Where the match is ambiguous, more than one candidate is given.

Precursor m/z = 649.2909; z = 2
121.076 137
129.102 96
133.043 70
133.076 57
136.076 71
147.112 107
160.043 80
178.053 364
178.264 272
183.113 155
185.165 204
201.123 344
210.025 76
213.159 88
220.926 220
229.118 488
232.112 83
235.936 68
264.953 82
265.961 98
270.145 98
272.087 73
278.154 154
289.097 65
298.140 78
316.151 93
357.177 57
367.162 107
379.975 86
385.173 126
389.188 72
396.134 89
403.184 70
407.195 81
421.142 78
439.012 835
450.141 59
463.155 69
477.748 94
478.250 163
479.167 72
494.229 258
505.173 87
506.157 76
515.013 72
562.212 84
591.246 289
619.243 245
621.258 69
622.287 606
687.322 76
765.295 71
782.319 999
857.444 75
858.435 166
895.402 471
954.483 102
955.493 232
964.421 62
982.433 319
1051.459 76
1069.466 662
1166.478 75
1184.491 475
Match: LDSSLC[+57.0215]GASEMK
Chance of being right: 0.99
Alternatives: none close
Modifications: carbamidomethylation on C6 | Chemical formula: C51H88N14O21S2 | Monoisotopic mass: 1296.5690 Da | Mass error: -1.3 ppm | From protein: Ligand dependent nuclear receptor corepressor (Lcor, A0A571BF12) | Residues: 1477-1488 | Taxon: Mus musculus | Precursor neutral mass: 1296.567 Da
Interpreted peaks:
121.076 137 unassigned
129.102 96 y1-H2O
133.043 70 C(cam) immonium
133.076 57 unassigned
136.076 71 unassigned
147.112 107 y1
160.043 80 unassigned
178.053 364 unassigned
178.264 272 unassigned
183.113 155 unassigned
185.165 204 unassigned
201.123 344 a2
210.025 76 unassigned
213.159 88 unassigned
220.926 220 unassigned
229.118 488 b2
232.112 83 unassigned
235.936 68 unassigned
264.953 82 unassigned
265.961 98 unassigned
270.145 98 unassigned
272.087 73 unassigned
278.154 154 y2
289.097 65 int C[+57.0215]GA
298.140 78 b3-H2O
316.151 93 b3
357.177 57 unassigned
367.162 107 unassigned
379.975 86 unassigned
385.173 126 b4-H2O
389.188 72 y3-H2O
396.134 89 unassigned
403.184 70 b4
407.195 81 y3
421.142 78 unassigned
439.012 835 unassigned
450.141 59 unassigned
463.155 69 unassigned
477.748 94 unassigned
478.250 163 unassigned
479.167 72 unassigned
494.229 258 y4
505.173 87 unassigned
506.157 76 unassigned
515.013 72 unassigned
562.212 84 unassigned
591.246 289 unassigned
619.243 245 unassigned
621.258 69 unassigned
622.287 606 y6
687.322 76 unassigned
765.295 71 y7-NH3
782.319 999 y7
857.444 75 unassigned
858.435 166 unassigned
895.402 471 y8
954.483 102 unassigned
955.493 232 unassigned
964.421 62 y9-H2O
982.433 319 y9
1051.459 76 y10-H2O
1069.466 662 y10
1166.478 75 y11-H2O
1184.491 475 y11

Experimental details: The sample material stems from Mus musculus. Sample details: strain: EGFP-SSC cell line; material: spermatogonial stem cell lysate; treatment: H3S10ph peptide bait; time: 48 h differentiation co-culture; extract: biotin-streptavidin peptide pull-down, on-bead digest. The protein sample was treated with trypsin for digestion. The measurements were made on Orbitrap Fusion Lumos. These are deconvoluted peaks, so an ion of higher charge, the precursor included, can appear at its 1+ m/z.